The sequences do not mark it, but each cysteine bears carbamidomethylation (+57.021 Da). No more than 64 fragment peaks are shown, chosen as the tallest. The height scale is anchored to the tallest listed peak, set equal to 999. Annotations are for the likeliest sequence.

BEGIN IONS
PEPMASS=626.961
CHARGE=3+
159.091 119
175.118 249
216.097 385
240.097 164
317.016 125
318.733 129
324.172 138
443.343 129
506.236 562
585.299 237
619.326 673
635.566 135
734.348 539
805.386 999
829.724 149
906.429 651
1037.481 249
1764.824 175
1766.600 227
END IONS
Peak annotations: 175.118 (y1 +R), 506.236 (y4 +AME), 619.326 (y5 +L), 734.348 (y6 +D), 805.386 (y7 +A), 906.429 (y8 +T), 1037.481 (y9 +M), 216.097 (b2 +SQ), 585.299 (b5 +QQL)
Peptide matches:
1) SQQQLEQMTADLAMER (almost certain, 99%)
Theoretical neutral mass: 1877.8611 Da
Matched intensity: 75%
Bonds covered: 9 of 15
Neutral mass: 1877.861 Da
Stretches of unproven order: S1-Q2, Q3-L5, E6-Q7, A13-E15

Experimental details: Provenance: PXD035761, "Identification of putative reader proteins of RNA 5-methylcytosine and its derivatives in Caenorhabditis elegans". Organism(s): Caenorhabditis elegans. Sample conditions: material: whole worm lysate, RNA bait pulldown; time: gravid adult; medium: NGM plates with E. coli HB101. The protease here was trypsin. These spectra were measured on Q Exactive. Charge deconvolution was applied to those fragments whose charge was readable.